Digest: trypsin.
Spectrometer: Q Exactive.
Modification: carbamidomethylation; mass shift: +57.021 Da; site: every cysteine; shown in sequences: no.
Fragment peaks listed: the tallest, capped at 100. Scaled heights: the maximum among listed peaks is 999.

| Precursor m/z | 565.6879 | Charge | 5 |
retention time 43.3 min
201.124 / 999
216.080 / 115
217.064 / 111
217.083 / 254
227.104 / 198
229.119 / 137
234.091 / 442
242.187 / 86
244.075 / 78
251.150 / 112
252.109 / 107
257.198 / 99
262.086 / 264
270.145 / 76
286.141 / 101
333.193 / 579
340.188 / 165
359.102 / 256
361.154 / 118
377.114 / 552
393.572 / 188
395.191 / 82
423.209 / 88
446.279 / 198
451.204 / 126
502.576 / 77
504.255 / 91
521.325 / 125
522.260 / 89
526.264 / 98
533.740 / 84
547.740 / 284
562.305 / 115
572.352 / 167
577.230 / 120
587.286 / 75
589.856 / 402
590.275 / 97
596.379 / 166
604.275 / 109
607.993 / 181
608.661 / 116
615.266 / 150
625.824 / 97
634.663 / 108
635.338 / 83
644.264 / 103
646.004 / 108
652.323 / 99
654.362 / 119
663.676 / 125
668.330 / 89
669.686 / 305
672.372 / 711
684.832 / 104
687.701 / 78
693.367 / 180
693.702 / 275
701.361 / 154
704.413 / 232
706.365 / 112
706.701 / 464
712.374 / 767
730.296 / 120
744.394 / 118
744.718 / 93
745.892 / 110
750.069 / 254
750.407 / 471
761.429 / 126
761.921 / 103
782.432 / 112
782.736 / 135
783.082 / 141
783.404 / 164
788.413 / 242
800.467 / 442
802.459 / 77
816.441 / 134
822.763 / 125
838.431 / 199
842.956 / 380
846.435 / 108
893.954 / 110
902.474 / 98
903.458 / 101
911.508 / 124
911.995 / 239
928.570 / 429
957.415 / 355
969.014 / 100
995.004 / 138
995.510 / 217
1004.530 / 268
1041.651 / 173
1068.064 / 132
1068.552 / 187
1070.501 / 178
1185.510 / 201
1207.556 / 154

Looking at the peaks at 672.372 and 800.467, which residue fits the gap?
The observed gap, 128.095, agrees with the residue mass of lysine (K), 128.095.

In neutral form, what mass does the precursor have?
A neutral mass of 2823.403 Da follows from (m/z − 1.00728) × 5.

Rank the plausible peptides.
SLCTDLGAANHYDLDHLKKPEIWK (prob. 0.99)

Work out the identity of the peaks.
mz,ion
201.124,b2
712.374,y18+++
672.372,y5
333.193,y2
377.114,int(CTD)
750.407,y19+++ 13C
234.091,int(CT-CO)
800.467,y6
928.570,y7
589.856,y9++
842.956,y13++
669.686,y16+++
693.702,y17+++ 13C
262.086,int(CT)
359.102,int(CTD-H2O)
750.069,y19+++
217.083,int(TD)
788.413,y20+++
995.510,y16-NH3++
446.279,y3
227.104,int(PE)
393.572,y9+++
607.993,y14+++
693.367,y17+++
1041.651,y8
340.188,int(PEI)
229.119,int(DL)
1068.064,y18++
761.429,y12++
521.325,y8++
577.230,b5
654.362,y5-H2O
361.154,b3
562.305,y13+++
251.150,int(HL)
646.004,y15+++
252.109,int(NH)
286.141,int(DLG)
257.198,int(KK)
902.474,y14-H2O++
526.264,int(PEIW)
242.187,int(LK)
244.075,int(CT-H2O)

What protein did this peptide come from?
adenosine kinase (FUG_LOCUS245057, A0A4U9ETQ3, Gibberella zeae), residues 212 to 235.

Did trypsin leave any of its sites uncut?
The sequence shows 1: after K18.

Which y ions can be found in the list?
y2, y3, y5, y6, y7, y8, y9, y12, y13, y14, y15, y16, y17, y18, y19 and y20.

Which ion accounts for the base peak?
The annotation at m/z 201.124 is b2, which stands for the first 2 residues (SL), charge 1+.